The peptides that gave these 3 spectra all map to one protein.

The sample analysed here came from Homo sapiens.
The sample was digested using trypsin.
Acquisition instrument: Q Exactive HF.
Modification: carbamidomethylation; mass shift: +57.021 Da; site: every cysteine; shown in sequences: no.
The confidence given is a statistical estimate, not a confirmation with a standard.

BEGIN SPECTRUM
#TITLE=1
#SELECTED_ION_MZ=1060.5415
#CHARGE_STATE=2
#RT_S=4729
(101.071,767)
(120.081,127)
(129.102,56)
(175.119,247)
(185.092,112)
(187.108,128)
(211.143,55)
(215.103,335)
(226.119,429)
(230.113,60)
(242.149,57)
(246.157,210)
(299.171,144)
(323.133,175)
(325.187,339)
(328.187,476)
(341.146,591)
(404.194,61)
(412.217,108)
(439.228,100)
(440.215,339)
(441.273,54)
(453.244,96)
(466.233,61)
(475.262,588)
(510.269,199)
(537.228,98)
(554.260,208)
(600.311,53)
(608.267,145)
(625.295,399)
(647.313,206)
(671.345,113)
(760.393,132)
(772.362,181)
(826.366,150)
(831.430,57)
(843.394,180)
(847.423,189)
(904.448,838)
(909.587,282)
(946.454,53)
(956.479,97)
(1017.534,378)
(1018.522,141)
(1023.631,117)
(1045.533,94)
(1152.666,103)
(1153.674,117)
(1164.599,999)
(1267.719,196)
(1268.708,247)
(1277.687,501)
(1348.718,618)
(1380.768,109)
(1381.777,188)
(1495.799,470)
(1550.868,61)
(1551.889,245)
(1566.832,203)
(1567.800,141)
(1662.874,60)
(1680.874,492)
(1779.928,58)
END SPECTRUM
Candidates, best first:
1) DPQVNAFAIFIGSLGDQATR (99%)
Annotation:
- imm. Q, 101.071
- imm. F, 120.081
- y_1, 175.119
- a_2, 185.092
- int PQ, 226.119
- b_3-H2O, 323.133
- int PQV, 325.187
- b_3, 341.146
- int NAFA, 404.194
- a_4, 412.217
- int PQVN, 439.228
- b_4, 440.215
- y_4, 475.262
- int PQVNA, 510.269
- b_5-NH3, 537.228
- b_5, 554.260
- b_6-NH3, 608.267
- b_6, 625.295
- y_6, 647.313
- y_7, 760.393
- b_7, 772.362
- b_8-NH3, 826.366
- b_8, 843.394
- y_8, 847.423
- y_9, 904.448
- b_9, 956.479
- y_10, 1017.534
- y_11, 1164.599
- y_12, 1277.687
- y_13, 1348.718
- y_14, 1495.799
- y_15, 1566.832
- y_16-H2O, 1662.874
- y_16, 1680.874
- y_17, 1779.928

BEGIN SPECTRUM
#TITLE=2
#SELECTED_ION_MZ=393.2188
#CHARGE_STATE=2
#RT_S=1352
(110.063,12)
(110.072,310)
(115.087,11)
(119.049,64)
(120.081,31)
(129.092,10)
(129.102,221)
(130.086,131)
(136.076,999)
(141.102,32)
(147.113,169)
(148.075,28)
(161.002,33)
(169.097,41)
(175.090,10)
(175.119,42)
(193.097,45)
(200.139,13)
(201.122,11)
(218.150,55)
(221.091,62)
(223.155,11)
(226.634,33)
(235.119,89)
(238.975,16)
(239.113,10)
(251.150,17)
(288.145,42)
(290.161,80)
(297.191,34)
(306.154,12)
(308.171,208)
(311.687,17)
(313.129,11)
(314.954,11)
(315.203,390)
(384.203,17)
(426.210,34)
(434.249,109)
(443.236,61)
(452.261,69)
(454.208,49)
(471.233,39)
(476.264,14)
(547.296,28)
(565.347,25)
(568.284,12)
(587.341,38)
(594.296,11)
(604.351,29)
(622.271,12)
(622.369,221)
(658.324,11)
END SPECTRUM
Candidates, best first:
1) YGIHPAK (99%)
Annotation:
- imm. H, 110.072
- y_1-H2O, 129.102
- y_1-NH3, 130.086
- imm. Y, 136.076
- int PA-CO, 141.102
- y_1, 147.113
- int PA, 169.097
- a_2, 193.097
- y_2-H2O, 200.139
- y_2-NH3, 201.122
- y_2, 218.150
- b_2, 221.091
- int IH-CO, 223.155
- y_4++, 226.634
- int HP, 235.119
- int IH, 251.150
- y_3-H2O, 297.191
- int HPA, 306.154
- int GIH, 308.171
- y_6++, 311.687
- y_3, 315.203
- y_4-H2O, 434.249
- y_4, 452.261
- b_4, 471.233
- y_5, 565.347
- b_5, 568.284
- y_6, 622.369

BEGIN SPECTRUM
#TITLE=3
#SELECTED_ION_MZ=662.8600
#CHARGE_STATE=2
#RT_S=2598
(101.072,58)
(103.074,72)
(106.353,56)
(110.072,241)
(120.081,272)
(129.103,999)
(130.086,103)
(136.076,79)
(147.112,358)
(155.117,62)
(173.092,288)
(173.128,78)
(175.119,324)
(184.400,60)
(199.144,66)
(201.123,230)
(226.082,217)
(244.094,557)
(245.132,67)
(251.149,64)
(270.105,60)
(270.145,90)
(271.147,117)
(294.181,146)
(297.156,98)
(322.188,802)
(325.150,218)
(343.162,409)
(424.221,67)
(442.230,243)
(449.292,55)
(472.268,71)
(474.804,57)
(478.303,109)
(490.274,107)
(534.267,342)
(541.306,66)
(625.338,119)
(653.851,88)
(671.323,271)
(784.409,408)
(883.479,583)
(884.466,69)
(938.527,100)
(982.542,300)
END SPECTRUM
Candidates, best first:
1) ENVVVIHPDFR (90%)
Annotation:
- imm. H, 110.072
- imm. F, 120.081
- y_1, 175.119
- int VV, 199.144
- b_2-H2O, 226.082
- b_2, 244.094
- int IH, 251.149
- y_2, 322.188
- b_3-H2O, 325.150
- b_3, 343.162
- b_4-H2O, 424.221
- b_4, 442.230
- y_4, 534.267
- precursor-H2O++, 653.851
- y_5, 671.323
- y_6, 784.409
- y_7, 883.479
- y_8, 982.542

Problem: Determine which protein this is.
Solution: von Willebrand factor A domain-containing protein 8 (VWA8, A3KMH1).